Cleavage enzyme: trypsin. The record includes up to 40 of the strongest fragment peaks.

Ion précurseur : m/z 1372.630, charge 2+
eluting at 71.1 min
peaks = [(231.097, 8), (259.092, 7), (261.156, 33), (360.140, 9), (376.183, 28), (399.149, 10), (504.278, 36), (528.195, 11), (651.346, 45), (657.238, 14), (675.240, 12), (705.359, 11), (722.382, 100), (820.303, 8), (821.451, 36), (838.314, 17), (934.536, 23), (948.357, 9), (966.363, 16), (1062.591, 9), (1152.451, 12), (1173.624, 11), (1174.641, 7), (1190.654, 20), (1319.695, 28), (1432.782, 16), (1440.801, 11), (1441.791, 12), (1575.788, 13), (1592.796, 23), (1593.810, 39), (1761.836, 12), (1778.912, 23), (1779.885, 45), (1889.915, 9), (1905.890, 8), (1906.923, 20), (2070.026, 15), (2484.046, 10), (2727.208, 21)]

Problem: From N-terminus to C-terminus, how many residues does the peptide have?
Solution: 22 residues.

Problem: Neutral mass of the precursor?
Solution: The value is 2743.245 Da, the product of (m/z − 1.00728) and 2.

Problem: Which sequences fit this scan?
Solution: GETEEEYQWC[Carbamidomethyl]LEQQLVAFKDNK (0.99)

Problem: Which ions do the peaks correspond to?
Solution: 231.097 is internal ET, 259.092 is internal EE, 261.156 is y2, 360.140 is internal ETE, 376.183 is y3, 399.149 is b4-H2O, 504.278 is y4, 528.195 is b5-H2O, 651.346 is y5, 657.238 is b6-H2O, 675.240 is b6, 705.359 is y6-NH3, 722.382 is y6, 820.303 is b7-H2O, 821.451 is y7, 838.314 is b7, 934.536 is y8, 948.357 is b8-H2O, 966.363 is b8, 1062.591 is y9, 1152.451 is b9, 1173.624 is y10-NH3, 1190.654 is y10, 1319.695 is y11, 1432.782 is y12, 1575.788 is y13-NH3, 1592.796 is y13, 1593.810 is y13 iso1, 1889.915 is y15-NH3, 2070.026 is y16

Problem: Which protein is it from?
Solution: Adenosylhomocysteinase (SMACR_03032, A0A8S8ZTV9), residues 105 to 126.

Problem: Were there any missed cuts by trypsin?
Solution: n = 1; after K19.

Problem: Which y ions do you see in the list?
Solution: y2, y3, y4, y5, y6, y7, y8, y9, y10, y11, y12, y13 and y16.